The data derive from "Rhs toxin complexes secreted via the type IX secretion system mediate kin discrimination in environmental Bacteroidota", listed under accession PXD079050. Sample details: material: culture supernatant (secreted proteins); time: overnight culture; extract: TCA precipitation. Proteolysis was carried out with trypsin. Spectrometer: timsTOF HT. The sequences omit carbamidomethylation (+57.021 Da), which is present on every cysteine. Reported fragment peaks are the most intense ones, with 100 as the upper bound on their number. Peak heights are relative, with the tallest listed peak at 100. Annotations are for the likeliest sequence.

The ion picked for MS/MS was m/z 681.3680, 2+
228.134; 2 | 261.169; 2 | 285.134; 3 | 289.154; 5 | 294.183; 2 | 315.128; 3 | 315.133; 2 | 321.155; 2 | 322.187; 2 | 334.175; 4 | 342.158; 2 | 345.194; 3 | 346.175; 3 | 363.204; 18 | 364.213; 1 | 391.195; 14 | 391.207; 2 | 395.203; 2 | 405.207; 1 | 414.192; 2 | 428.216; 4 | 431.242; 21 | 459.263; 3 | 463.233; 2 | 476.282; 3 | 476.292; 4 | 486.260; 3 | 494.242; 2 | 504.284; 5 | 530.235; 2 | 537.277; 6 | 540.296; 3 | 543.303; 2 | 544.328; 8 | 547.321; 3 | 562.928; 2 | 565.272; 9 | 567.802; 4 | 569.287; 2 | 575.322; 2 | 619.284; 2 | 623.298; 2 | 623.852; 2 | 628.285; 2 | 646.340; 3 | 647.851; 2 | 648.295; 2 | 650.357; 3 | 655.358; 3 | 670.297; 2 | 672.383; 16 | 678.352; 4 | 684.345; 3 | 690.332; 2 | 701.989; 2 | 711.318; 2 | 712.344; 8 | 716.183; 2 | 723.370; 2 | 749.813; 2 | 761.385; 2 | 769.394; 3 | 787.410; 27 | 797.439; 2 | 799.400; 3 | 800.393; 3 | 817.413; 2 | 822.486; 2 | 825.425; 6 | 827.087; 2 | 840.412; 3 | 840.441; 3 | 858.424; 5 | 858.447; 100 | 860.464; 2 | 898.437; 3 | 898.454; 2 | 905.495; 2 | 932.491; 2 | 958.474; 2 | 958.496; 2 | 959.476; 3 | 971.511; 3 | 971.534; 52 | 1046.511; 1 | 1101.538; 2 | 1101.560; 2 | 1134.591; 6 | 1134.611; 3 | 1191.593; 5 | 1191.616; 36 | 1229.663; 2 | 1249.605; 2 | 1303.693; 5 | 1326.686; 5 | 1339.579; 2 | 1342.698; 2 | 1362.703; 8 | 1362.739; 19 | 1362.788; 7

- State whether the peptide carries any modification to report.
  None to report.

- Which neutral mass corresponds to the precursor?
  Computed: 1360.721 Da. Method: (m/z − 1.00728) × 2.

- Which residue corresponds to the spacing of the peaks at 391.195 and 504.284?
  It works out to 113.089, which fits leucine or isoleucine (L/I) (residue mass 113.084).

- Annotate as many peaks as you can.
  858.447 [y(7)+]; 971.534 [y(8)+]; 1191.616 [y(10)+]; 787.410 [y(6)+]; 431.242 [y(3)+]; 363.204 [a(4)+]; 672.383 [y(5)+]; 391.195 [b(4)+]; 544.328 [y(4)+]; 1134.591 [y(9)+]; 504.284 [b(5)+]; 334.175 [LGY internal]; 567.802 [y(9)++]; 428.216 [IADQ internal]; 285.134 [HF internal]; 840.441 [y(7)-H2O+]; 547.321 [a(6)+]; 655.358 [y(5)-NH3+]; 486.260 [y(8)++]; 769.394 [y(6)-H2O+]; 315.128 [ADQ internal]; 800.393 [b(8)-H2O+]; 575.322 [b(6)+]; 228.134 [b(3)+]; 294.183 [y(2)+]

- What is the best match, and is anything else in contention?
  GLGYIADQIHFK
Confidence in the match: confident, 99%

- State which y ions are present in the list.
  y2, y3, y4, y5, y6, y7, y8, y9 and y10.

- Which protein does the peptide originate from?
  glycine dehydrogenase (aminomethyl-transferring) (gcvP, A0A3M7TGG4), residues 352 to 363.